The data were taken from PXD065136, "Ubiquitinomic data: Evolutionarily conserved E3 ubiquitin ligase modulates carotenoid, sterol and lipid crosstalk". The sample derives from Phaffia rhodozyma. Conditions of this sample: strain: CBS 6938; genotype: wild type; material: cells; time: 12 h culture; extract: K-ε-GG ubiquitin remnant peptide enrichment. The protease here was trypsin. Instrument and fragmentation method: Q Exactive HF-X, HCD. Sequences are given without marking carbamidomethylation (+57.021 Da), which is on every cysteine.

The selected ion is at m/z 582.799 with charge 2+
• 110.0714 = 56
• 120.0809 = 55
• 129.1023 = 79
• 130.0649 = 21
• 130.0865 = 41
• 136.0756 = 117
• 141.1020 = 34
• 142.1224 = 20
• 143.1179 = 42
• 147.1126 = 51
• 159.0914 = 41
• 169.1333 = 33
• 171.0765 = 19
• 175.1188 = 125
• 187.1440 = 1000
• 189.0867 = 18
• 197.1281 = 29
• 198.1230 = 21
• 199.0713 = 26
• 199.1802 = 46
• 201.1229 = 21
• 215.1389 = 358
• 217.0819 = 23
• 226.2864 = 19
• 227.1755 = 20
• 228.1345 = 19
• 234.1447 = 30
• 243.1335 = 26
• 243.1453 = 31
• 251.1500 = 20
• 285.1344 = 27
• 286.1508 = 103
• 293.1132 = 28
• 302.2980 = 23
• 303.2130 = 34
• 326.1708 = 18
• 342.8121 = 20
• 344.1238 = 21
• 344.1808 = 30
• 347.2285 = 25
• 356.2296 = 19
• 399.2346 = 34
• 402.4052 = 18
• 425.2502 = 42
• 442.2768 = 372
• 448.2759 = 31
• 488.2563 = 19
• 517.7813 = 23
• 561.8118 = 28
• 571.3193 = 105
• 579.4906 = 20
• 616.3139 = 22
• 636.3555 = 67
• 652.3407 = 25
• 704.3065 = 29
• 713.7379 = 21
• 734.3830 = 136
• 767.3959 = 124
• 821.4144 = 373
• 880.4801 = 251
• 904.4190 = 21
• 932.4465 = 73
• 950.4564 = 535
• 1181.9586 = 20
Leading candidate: TLESYEPAVR (0.99)
Calculated mass: 1163.5823 Da; Neutral mass: 1163.583 Da; Residues whose order the peaks leave open: T1-L2, P7-V9
Peaks accounted for: 136.08 imm. Y, 175.12 y1, 187.14 a2, 189.09 int ES-28, 197.13 b2-18, 199.07 int ES-18, 215.14 b2, 217.08 int ES, 243.13 int LE, 293.11 int YE, 326.17 b3-18, 344.18 b3, 425.25 y4-17, 442.28 y4, 571.32 y5, 734.38 y6, 821.41 y7, 932.45 y8-18, 950.46 y8